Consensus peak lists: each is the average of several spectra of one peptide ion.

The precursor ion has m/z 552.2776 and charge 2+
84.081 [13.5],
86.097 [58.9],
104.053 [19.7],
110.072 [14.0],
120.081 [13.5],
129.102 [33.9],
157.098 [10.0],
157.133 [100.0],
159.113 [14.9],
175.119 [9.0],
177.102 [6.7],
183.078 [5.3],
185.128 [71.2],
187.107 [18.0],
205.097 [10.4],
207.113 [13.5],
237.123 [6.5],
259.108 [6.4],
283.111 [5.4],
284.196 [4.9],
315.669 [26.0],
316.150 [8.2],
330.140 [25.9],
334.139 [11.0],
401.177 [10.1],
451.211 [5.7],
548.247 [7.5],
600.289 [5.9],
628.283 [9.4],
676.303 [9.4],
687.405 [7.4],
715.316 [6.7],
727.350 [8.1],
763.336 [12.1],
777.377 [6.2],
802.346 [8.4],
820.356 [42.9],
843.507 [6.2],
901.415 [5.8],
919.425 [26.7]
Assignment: AIVGSGAFAHSS
Conf.: 0.99
Formula: C48H74N14O16; Theoretical neutral mass: 1102.5407 Da; Bond coverage: 7 of 11; Source protein: 2-isopropylmalate synthase (leuA, P09151); Location: 286-297
Fragment matches:
mz,ion
86.097,immonium L/I
110.072,immonium H
120.081,immonium F
129.102,VG-CO internal
157.098,VG internal
157.133,a2
185.128,b2
284.196,b3
330.140,y3
401.177,y4
451.211,y10-H2O²⁺
548.247,y5
676.303,y7
763.336,y8
802.346,y9-H2O
820.356,y9
901.415,y10-H2O
919.425,y10

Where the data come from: The sample was taken from Escherichia coli. Tandem mass spectra were obtained by HCD.